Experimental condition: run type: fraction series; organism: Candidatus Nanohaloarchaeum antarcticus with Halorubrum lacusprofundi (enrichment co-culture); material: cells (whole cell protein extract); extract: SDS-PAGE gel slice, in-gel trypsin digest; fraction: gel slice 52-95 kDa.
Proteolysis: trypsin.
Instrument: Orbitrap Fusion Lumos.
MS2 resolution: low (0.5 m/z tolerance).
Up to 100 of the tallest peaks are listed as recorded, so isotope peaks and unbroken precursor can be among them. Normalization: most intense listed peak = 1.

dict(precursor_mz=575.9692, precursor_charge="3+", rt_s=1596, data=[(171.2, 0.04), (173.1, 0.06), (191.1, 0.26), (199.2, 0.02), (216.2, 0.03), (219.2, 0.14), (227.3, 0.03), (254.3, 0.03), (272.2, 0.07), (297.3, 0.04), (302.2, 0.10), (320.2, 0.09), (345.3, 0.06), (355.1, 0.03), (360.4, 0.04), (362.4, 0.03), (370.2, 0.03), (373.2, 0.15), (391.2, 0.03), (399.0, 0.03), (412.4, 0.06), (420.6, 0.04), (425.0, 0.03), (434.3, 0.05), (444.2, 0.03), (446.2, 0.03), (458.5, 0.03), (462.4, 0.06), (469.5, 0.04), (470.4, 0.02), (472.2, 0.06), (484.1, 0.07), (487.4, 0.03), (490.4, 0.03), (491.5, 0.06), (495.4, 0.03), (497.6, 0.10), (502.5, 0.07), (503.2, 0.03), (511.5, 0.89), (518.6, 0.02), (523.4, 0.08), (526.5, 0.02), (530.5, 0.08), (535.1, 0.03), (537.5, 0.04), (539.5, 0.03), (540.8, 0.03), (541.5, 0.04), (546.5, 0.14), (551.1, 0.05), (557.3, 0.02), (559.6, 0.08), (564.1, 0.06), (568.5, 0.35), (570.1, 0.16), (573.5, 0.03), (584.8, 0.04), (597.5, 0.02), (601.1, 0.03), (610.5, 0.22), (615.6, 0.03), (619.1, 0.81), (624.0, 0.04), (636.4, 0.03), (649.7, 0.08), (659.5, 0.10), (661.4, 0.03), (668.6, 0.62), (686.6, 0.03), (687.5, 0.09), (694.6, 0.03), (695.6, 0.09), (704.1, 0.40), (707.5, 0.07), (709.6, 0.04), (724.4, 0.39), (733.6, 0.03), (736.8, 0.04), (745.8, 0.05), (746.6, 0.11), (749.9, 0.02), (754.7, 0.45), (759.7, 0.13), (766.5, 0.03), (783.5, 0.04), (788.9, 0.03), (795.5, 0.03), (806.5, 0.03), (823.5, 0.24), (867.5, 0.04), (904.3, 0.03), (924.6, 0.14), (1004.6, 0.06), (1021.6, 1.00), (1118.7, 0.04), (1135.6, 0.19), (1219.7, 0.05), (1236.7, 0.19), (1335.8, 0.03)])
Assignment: AFTAVTNPTVNSYK(cam)R (fair, 70%)
Measured neutral mass: 1724.886 Da
Fragment matches: 191.1 a2; 219.2 b2; 302.2 b3-H2O; 320.2 b3; 360.4 y2; 373.2 b4-H2O; 391.2 b4; 490.4 b5; 511.5 y8^2; 523.4 y3; 568.5 y9^2; 570.1 precursor-H2O^3; 610.5 y4 or y10-NH3^2; 619.1 y10^2; 659.5 y11-H2O^2; 668.6 y11^2; 687.5 b7-H2O; 704.1 y12^2; 724.4 y5; 754.7 y13^2; 806.5 y6-NH3; 823.5 y6; 924.6 y7; 1021.6 y8; 1135.6 y9; 1236.7 y10; 1335.8 y11